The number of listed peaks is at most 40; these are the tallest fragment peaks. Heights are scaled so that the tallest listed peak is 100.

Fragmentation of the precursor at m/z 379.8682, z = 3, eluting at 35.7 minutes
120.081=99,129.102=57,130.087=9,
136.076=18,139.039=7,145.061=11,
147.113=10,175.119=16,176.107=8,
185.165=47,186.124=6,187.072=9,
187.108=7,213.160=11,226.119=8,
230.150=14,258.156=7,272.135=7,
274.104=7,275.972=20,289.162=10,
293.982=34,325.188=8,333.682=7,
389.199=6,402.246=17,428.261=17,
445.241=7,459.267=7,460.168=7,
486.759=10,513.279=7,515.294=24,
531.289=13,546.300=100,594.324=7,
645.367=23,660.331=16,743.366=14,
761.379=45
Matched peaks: 175.119 y1+ | 289.162 y2+ | 402.246 y3+ | 531.289 y4+ | 660.331 y5+ | 761.379 y6+ | 445.241 y7++ | 272.135 y2-NH3+ | 513.279 y4-H2O+ | 743.366 y6-H2O+ | 486.759 y8-H2O++ | 120.081 Imm-F
Match: FTKTEELNR
Est. probability: 99%
Chemical formula: C49H80N14O17
Mass error: +0.2 ppm
Protein: Keratin, type I cytoskeletal 14 (KRT14, P02533)
Protein's organism: Homo sapiens
Termini: one end was not made by the enzyme

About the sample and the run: The sample derives from Homo sapiens. Sample details: strain: LX-2; material: hepatic stellate cell lysate (in vitro labeling); comparison: 20 µM DP-PT probe versus 20 µM DP-PT probe plus 100 µM DP. Protein cleavage by trypsin. The instrument in this experiment was Q Exactive; ions were fragmented by HCD.